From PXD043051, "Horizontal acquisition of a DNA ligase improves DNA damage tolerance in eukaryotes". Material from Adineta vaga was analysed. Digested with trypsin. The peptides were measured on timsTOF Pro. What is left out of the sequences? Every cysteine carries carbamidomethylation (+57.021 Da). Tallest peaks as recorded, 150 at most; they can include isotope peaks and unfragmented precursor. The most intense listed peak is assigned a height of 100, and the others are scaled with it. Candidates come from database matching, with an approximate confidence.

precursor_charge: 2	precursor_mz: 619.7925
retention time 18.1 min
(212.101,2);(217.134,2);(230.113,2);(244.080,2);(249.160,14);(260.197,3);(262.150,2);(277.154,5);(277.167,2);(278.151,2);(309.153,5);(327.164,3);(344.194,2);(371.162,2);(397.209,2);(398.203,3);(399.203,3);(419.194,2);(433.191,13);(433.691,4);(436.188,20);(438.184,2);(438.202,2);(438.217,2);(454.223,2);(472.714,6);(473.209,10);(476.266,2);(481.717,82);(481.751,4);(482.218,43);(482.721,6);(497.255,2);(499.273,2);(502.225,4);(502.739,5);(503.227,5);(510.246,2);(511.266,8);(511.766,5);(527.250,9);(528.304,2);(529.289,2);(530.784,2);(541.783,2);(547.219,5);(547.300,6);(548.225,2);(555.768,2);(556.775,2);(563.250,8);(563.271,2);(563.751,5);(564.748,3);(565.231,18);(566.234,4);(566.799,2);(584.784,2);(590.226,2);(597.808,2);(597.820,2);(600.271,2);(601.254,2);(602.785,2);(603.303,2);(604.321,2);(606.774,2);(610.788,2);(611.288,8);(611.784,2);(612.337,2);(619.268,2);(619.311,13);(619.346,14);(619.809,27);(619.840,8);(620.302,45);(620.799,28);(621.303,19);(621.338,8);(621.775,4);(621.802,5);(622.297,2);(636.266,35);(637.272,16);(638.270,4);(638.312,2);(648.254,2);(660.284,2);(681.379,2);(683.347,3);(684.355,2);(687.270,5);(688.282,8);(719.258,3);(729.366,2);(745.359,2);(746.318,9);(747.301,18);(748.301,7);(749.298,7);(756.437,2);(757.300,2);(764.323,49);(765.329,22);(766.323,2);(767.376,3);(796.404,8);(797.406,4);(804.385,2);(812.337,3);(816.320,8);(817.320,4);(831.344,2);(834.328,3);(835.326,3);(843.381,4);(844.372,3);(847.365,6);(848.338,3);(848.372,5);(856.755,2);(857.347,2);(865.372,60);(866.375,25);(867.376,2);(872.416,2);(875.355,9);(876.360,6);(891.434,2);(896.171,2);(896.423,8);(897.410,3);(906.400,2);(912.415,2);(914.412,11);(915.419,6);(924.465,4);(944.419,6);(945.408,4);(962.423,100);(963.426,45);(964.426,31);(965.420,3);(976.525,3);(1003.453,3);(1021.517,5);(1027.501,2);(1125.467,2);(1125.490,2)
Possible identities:
#1 LYPTQAECEK [weak, 50%]
#2 IYPTQAECEK [weak, 50%]
Precursor neutral mass: 1237.570 Da
Assigned peaks, taking the likeliest candidate:
y8 962.423
y8++ 481.717
y7 865.372
y6 764.323
y8 iso1 963.426
y8++ iso1 482.218
y5 636.266
y8 iso2 964.426
y7 iso1 866.375
y6 iso1 765.329
y3 436.188
y4 565.231
y6-NH3 747.301
y5 iso1 637.272
a2 249.160
y7++ 433.191
y8-NH3++ 473.209
y6-H2O 746.318
PTQAE internal 527.250
y9++ 563.250
prec-NH3++ 611.288
y6-NH3 iso1 748.301
y6-NH3 iso2 749.298
y8-H2O++ 472.714
y8++ iso2 482.721
y8-H2O 944.419
y7-H2O 847.365
y4-H2O 547.219
b2 277.154
y7-H2O iso1 848.372
y9++ iso1 563.751
y7++ iso1 433.691
y4 iso1 566.234
b8-H2O 945.408
y5 iso2 638.270
PTQA internal 398.203
PTQ internal 327.164
y7-NH3 848.338
TQ internal 230.113
prec-H2O++ 610.788
y7 iso2 867.376
y9 1125.490
y4-H2O iso1 548.225
TQ-H2O internal 212.101